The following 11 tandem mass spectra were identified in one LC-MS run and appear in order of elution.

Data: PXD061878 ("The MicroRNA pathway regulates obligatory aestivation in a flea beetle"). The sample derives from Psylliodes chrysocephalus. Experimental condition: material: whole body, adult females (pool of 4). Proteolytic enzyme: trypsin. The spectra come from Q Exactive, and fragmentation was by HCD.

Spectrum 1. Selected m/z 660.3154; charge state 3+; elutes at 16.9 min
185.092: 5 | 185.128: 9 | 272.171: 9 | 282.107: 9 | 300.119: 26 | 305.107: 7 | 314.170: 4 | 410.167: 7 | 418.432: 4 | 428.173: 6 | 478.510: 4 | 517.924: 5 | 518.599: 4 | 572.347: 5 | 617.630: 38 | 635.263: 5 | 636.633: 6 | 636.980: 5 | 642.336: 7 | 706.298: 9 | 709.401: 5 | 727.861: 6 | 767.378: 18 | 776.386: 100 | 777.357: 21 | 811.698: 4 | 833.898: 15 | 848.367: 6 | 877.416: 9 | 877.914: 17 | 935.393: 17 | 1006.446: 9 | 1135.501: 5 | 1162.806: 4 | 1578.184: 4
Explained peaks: 272.171 is y2 | 572.347 is y5 | 709.401 is y6 | 727.861 is y12++ | 776.386 is y13++ | 833.898 is y14++ | 877.416 is y15++ | 617.630 is y16+++ | 636.633 is y17+++ | 428.173 is b5 | 767.378 is y13-H2O++ | 410.167 is b5-H2O | 185.092 is PS internal | 282.107 is PSD-H2O internal | 300.119 is PSD internal | 877.914 is y15++ isotope
Likeliest peptide: AGPSDPSEQTNWHTAKPR
Posterior probability: 90%
Likely interfering peptide: LAEASAAADESER [z=2] - 185.128 is b2 | 314.170 is b3 | 635.263 is y5 | 706.298 is y6 | 848.367 is y8 | 1006.446 is y10

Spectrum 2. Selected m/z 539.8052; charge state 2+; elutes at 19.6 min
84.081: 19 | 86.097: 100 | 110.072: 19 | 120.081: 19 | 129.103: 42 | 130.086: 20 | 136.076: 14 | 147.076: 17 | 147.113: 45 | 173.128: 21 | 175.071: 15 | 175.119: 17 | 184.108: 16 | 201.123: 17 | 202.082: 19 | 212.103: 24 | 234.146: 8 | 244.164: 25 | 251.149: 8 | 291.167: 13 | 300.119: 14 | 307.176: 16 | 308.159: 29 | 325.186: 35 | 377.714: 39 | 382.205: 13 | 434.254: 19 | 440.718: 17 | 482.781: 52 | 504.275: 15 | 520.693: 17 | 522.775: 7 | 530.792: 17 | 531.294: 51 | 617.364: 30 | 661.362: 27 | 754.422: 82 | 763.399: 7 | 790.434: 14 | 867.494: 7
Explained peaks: 147.113 is y1 | 234.146 is y2 | 291.167 is y3 | 504.275 is y5 | 617.364 is y6 | 754.422 is y7 | 377.714 is y7++ | 867.494 is y8 | 434.254 is y8++ | 482.781 is y9++ | 212.103 is b2 | 325.186 is b3 | 129.103 is y1-H2O | 130.086 is y1-NH3 | 307.176 is b3-H2O | 308.159 is b3-NH3 | 184.108 is a2 | 530.792 is precursor-H2O++ | 531.294 is precursor-NH3++ | 251.149 is IH internal | 84.081 is immonium K-NH3 | 86.097 is immonium L/I | 110.072 is immonium H
Likeliest peptide: NPIHLNVGSK
Posterior probability: 99%

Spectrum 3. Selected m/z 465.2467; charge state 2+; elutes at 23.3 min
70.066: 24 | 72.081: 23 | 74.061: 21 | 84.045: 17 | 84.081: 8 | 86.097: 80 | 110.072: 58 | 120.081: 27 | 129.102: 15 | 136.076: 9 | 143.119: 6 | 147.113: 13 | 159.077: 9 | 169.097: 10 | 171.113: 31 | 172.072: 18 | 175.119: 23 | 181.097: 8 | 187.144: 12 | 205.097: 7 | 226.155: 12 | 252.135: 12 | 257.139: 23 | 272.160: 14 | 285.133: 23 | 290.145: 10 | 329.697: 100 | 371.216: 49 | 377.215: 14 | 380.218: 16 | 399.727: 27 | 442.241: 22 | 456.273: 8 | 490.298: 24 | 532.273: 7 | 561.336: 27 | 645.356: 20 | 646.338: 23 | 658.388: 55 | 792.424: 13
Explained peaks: 175.119 is y1 | 290.145 is y2 | 532.273 is y4 | 645.356 is y5 | 792.424 is y6 | 285.133 is b2 | 257.139 is a2 | 84.045 is immonium E-H2O | 86.097 is immonium L/I | 110.072 is immonium H | 120.081 is immonium F
Likeliest peptide: HFLIEDR
Posterior probability: 99%

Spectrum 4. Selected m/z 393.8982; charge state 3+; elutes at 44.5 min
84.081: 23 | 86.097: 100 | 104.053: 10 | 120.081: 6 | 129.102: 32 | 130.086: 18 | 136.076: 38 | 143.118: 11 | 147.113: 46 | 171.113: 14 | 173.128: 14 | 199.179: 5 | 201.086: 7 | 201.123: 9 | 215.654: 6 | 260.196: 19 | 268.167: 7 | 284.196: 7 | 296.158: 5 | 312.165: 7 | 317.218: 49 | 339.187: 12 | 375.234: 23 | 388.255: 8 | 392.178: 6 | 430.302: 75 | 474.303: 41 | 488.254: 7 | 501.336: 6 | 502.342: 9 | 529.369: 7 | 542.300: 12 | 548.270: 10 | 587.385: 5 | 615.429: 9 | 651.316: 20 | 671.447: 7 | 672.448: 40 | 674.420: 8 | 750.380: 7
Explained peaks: 147.113 is y1 | 260.196 is y2 | 317.218 is y3 | 430.302 is y4 | 215.654 is y4++ | 529.369 is y5 | 488.254 is b4 | 651.316 is b5 | 750.380 is b6 | 129.102 is y1-H2O | 130.086 is y1-NH3 | 143.118 is LG-CO internal | 171.113 is LG internal | 284.196 is LGL internal | 392.178 is LDY internal | 84.081 is immonium K-NH3 | 86.097 is immonium L/I | 104.053 is immonium M | 136.076 is immonium Y
Likeliest peptide: MKLDYVLGLK
Posterior probability: 99%

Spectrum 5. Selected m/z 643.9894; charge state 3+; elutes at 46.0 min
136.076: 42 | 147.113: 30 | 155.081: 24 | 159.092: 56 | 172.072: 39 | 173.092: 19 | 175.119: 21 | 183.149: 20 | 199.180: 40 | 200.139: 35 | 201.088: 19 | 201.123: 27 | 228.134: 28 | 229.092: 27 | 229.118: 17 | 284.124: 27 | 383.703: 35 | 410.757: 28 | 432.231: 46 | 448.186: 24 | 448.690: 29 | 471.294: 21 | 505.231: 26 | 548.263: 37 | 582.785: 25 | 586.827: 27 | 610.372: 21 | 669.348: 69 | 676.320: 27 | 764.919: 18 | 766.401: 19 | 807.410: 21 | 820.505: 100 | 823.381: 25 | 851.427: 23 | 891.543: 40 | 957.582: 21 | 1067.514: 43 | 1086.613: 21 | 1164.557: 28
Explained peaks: 175.119 is y1 | 548.263 is y5 | 676.320 is y6 | 823.381 is y7 | 1067.514 is y9 | 1164.557 is y10 | 582.785 is y10++ | 669.348 is b7 | 766.401 is b8 | 383.703 is b8++ | 432.231 is b9++
Likeliest peptide: GRPFPGGPPPFFQGGMQR
Posterior probability: 90%

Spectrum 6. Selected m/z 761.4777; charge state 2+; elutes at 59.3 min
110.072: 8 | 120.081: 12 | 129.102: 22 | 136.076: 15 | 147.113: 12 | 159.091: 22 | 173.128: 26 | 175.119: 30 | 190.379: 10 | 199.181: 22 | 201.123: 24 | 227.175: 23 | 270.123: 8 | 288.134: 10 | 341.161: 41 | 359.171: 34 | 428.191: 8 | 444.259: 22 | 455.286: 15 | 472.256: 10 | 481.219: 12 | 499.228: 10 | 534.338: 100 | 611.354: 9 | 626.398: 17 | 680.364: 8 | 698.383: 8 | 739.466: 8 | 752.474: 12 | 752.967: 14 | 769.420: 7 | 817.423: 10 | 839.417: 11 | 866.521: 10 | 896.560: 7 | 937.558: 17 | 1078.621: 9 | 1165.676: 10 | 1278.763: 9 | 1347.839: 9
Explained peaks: 175.119 is y1 | 626.398 is y5 | 534.338 is y9++ | 227.175 is b2 | 455.286 is b4 | 896.560 is b8 | 1347.839 is b12 | 866.521 is y7-NH3 | 937.558 is y8-NH3 | 1165.676 is y10-NH3 | 1278.763 is y11-NH3 | 199.181 is a2 | 752.474 is precursor-H2O++ | 752.967 is precursor-NH3++
Likeliest peptide: LLLDIATRPLQLR
Posterior probability: 90%

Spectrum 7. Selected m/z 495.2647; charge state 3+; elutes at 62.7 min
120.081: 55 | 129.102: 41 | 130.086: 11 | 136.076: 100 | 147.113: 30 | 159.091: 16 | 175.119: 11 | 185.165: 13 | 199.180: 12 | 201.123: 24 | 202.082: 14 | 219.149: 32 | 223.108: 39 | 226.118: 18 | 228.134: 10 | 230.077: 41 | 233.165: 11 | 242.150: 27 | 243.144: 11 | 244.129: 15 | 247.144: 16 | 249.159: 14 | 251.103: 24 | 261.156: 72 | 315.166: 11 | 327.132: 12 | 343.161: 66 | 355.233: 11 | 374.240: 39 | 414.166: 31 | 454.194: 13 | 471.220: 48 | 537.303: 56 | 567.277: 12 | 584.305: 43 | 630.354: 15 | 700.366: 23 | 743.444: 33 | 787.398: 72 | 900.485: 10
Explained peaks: 147.113 is y1 | 261.156 is y2 | 374.240 is y3 | 537.303 is y4 | 700.366 is y5 | 787.398 is y6 | 900.485 is y7 | 230.077 is b2 | 343.161 is b3 | 471.220 is b4 | 584.305 is b5 | 129.102 is y1-H2O | 130.086 is y1-NH3 | 243.144 is y2-H2O | 244.129 is y2-NH3 | 454.194 is b4-NH3 | 567.277 is b5-NH3 | 202.082 is a2 | 315.166 is a3 | 201.123 is LS internal | 223.108 is SY-CO internal | 228.134 is IN internal | 242.150 is IQ internal | 251.103 is SY internal | 327.132 is YY internal | 355.233 is IQL internal | 414.166 is SYY internal | 136.076 is immonium Y
Likeliest peptide: NDIQLLSYYINK
Posterior probability: 99%

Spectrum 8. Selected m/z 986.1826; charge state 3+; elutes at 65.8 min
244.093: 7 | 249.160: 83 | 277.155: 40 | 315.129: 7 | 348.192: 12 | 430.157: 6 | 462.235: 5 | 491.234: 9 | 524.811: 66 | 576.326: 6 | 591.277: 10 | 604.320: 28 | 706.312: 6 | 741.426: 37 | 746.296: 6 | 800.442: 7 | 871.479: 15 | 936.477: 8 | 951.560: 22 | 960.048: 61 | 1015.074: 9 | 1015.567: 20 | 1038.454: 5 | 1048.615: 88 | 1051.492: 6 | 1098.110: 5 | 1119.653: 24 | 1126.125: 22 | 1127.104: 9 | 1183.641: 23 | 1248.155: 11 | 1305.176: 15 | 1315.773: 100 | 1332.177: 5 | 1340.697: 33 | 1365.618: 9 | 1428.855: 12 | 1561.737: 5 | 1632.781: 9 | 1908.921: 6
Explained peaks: 741.426 is y6 | 951.560 is y8 | 1048.615 is y9 | 524.811 is y9++ | 1119.653 is y10 | 1315.773 is y12 | 1428.855 is y13 | 960.048 is y18++ | 1126.125 is y21++ | 1183.641 is y22++ | 1248.155 is y23++ | 1305.176 is y24++ | 1340.697 is y25++ | 277.155 is b2 | 348.192 is b3 | 462.235 is b4 | 591.277 is b5 | 1038.454 is b9 | 1908.921 is b18 | 1015.074 is y19-H2O++ | 1015.567 is y19-NH3++ | 1332.177 is y25-NH3++ | 746.296 is b7-NH3 | 249.160 is a2 | 244.093 is NE internal | 315.129 is ANE internal | 430.157 is ANED internal | 491.234 is PQGAH internal | 604.320 is PQGAHL internal
Likeliest peptide: YIANEDGFQPQGAHLPVAPPIPVEIQR
Posterior probability: 90%

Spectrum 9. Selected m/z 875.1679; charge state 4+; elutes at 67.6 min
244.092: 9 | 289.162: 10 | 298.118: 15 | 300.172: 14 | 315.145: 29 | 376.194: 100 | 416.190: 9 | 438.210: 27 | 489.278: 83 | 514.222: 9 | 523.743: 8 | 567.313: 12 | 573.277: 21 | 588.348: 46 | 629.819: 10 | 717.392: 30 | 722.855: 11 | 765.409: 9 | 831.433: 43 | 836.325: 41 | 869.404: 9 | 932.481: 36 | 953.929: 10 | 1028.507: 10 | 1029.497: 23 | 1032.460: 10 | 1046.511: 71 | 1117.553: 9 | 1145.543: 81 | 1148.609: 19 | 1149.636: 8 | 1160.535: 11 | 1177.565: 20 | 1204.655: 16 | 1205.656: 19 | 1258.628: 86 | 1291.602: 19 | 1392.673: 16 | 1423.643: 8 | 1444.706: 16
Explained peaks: 289.162 is y2 | 376.194 is y3 | 489.278 is y4 | 588.348 is y5 | 717.392 is y6 | 831.433 is y7 | 523.743 is b8++ | 1145.543 is b9 | 573.277 is b9++ | 1258.628 is b10 | 629.819 is b10++ | 1444.706 is b11 | 722.855 is b11++ | 1117.553 is a9 | 244.092 is NE internal | 300.172 is IW internal | 315.145 is WQ internal | 416.190 is WQT internal
Likeliest peptide: LYC[Carbamidomethyl]DHFPLVIWQTGSGTQTNM[Oxidation]NSNEVISNR
Posterior probability: 90%

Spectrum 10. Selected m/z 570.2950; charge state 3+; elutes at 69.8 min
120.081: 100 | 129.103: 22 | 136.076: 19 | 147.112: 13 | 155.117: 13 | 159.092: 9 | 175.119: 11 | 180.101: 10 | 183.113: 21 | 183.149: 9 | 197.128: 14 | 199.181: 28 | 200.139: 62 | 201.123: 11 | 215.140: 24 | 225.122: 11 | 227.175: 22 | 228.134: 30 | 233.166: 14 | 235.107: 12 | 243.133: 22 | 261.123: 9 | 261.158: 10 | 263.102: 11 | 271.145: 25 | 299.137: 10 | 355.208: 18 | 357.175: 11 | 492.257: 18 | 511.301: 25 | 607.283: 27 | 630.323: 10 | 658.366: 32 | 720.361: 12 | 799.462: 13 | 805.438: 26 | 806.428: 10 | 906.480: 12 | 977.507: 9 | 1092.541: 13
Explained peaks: 147.112 is y1 | 355.208 is y3 | 511.301 is y5 | 658.366 is y6 | 805.438 is y7 | 906.480 is y8 | 977.507 is y9 | 1092.541 is y10 | 228.134 is b2 | 357.175 is b3 | 129.103 is y1-H2O | 201.123 is y2-NH3 | 200.139 is a2 | 215.140 is LE-CO internal | 225.122 is LE-H2O internal | 233.166 is LF-CO internal | 235.107 is FD-CO internal | 243.133 is LE internal | 261.158 is LF internal | 263.102 is FD internal | 120.081 is immonium F
Likeliest peptide: NLELFDATFFGVHAK
Posterior probability: 99%

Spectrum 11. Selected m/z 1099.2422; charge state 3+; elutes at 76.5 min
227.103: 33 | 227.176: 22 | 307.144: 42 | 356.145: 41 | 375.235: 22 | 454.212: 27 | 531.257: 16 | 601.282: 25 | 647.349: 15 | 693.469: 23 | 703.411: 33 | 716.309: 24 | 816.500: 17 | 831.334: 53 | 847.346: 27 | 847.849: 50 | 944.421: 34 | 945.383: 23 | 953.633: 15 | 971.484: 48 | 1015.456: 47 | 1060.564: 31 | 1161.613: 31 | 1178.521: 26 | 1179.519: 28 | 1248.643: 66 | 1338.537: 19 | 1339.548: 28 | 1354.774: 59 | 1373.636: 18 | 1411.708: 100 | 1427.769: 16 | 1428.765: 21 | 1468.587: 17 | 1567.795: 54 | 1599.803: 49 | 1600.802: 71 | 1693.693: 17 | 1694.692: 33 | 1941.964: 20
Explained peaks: 375.235 is y3 | 703.411 is y6 | 816.500 is y7 | 1060.564 is y9 | 1161.613 is y10 | 1248.643 is y11 | 1411.708 is y12 | 1567.795 is y14 | 1941.964 is y17 | 971.484 is y17++ | 693.469 is b6 | 1354.774 is b12 | 531.257 is PNYGV internal
Likeliest peptide: KQPIIIFLTDGQPNYGVYSTDEITNIVTR
Posterior probability: 90%